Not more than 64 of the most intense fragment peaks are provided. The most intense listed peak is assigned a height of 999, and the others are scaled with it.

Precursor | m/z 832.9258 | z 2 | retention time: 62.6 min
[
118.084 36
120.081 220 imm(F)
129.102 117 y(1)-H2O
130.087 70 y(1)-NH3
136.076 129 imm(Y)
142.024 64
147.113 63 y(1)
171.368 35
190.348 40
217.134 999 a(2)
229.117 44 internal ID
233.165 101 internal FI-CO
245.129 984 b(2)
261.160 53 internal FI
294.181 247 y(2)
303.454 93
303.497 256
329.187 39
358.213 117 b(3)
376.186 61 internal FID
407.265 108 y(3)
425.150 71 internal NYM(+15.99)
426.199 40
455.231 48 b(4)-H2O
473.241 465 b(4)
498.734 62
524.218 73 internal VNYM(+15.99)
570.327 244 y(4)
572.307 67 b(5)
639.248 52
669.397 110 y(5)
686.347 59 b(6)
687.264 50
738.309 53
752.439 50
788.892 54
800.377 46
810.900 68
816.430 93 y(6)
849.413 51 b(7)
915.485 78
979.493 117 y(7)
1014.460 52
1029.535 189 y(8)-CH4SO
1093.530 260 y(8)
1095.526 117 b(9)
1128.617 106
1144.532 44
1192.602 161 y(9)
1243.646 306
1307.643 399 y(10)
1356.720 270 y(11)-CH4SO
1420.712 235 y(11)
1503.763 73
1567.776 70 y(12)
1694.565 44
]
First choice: PFIDVNYM(+15.99)VYLFK
Match probability: 99%
Modifications: oxidation on M8
Theoretical neutral mass: 1663.8320 Da
Explained intensity: 79%
Bond coverage: 12 of 12
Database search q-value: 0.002
Neutral mass: 1663.837 Da
Residues whose order the peaks leave open: none

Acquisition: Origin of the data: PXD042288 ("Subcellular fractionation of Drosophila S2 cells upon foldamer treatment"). The sample was taken from Drosophila melanogaster. Conditions of this sample: material: cultured cells; medium: Schneider's Drosophila medium; time: 48 h. Digestion of the proteins employed trypsin. The instrument in this experiment was Q Exactive HF; ions were fragmented by HCD.